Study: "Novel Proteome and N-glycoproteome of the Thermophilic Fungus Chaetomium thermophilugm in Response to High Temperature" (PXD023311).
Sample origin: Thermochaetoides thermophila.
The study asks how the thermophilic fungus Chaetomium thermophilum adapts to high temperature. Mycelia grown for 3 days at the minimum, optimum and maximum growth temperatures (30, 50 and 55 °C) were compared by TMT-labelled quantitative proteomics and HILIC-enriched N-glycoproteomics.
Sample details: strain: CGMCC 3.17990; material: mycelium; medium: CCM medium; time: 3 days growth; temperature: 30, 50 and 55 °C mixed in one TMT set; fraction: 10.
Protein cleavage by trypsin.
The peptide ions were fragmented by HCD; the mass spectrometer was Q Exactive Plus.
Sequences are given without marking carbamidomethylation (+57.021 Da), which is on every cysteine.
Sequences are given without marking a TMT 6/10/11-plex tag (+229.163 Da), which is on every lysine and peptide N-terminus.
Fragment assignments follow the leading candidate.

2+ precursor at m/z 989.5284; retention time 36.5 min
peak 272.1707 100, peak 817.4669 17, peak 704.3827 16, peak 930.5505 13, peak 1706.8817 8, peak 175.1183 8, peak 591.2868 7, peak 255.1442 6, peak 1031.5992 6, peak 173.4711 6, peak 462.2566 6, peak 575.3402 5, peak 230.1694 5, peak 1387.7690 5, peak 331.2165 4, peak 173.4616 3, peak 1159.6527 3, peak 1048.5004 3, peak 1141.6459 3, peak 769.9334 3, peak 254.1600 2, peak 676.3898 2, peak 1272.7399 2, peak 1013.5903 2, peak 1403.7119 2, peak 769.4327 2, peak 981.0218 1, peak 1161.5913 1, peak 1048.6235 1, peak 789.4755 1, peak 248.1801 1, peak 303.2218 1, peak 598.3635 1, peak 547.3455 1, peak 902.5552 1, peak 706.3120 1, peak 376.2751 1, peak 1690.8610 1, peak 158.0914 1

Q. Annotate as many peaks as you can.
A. {"175.1183": "y1", "272.1707": "y2", "591.2868": "y5", "706.3120": "y6", "1048.5004": "y9", "1161.5913": "y10", "1403.7119": "y12", "331.2165": "b1", "462.2566": "b2", "575.3402": "b3", "704.3827": "b4", "817.4669": "b5", "930.5505": "b6", "1031.5992": "b7", "1159.6527": "b8", "1272.7399": "b9", "1387.7690": "b10", "1706.8817": "b13", "158.0914": "y1-NH3", "254.1600": "y2-H2O", "255.1442": "y2-NH3", "1013.5903": "b7-H2O", "1141.6459": "b8-H2O", "303.2218": "a1", "547.3455": "a3", "676.3898": "a4", "789.4755": "a5", "902.5552": "a6", "981.0218": "p-NH3++", "230.1694": "intact tag"}

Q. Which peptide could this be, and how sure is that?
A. TMLELITQLDGFDPR
Chance of being right: 0.99